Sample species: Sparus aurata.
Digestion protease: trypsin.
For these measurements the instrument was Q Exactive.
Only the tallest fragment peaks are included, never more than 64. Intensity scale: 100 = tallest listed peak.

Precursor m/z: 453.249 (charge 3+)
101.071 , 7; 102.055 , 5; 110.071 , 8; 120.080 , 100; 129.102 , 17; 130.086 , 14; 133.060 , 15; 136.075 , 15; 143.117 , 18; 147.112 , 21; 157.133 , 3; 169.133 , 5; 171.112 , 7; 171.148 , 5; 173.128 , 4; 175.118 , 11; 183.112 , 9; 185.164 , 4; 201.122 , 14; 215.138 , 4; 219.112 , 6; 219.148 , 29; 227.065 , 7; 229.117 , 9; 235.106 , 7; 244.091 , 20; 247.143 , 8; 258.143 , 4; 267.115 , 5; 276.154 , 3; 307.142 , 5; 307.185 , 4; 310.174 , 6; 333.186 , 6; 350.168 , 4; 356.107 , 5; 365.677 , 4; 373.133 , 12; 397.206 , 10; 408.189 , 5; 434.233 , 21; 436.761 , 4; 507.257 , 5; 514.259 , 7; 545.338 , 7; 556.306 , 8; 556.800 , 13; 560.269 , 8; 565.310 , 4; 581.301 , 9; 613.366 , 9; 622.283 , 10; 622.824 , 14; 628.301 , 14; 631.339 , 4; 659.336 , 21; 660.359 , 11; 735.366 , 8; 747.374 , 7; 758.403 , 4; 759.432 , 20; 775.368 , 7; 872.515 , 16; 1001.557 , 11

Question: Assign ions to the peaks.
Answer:
| m/z | ion |
|---|---|
| 147.112 | y1 +K |
| 276.154 | y2 +E |
| 545.338 | y4 +RI |
| 660.359 | y5 +D |
| 759.432 | y6 +V |
| 872.515 | y7 +L |
| 436.761 | y7^2+ |
| 1001.557 | y8 +E |
| 565.310 | y9^2+ +Q |
| 622.824 | y10^2+ +D |
| 229.117 | b2 +ID |
| 129.102 | y1-H2O |
| 130.086 | y1-NH3 |
| 258.143 | y2-H2O |
| 556.306 | y9-H2O^2+ |
| 556.800 | y9-NH3^2+ |
| 201.122 | a2 |
| 373.133 | internal-DQE |
| 514.259 | internal-DRIE |
| 101.071 | imm Q |
| 102.055 | imm E |

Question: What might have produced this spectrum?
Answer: IDQELVDRIEK - 99%

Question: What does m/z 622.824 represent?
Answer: That's y10^2+ at m/z 622.824, in other words the last 10 residues (DQELVDRIEK), charge 2+.

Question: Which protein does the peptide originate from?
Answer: Tryptophan--tRNA ligase, cytoplasmic (WARS1, A0A671TUY3), residues 118 to 128.

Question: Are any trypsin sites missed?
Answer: It contains 1, located after R8.

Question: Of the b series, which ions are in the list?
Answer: b2.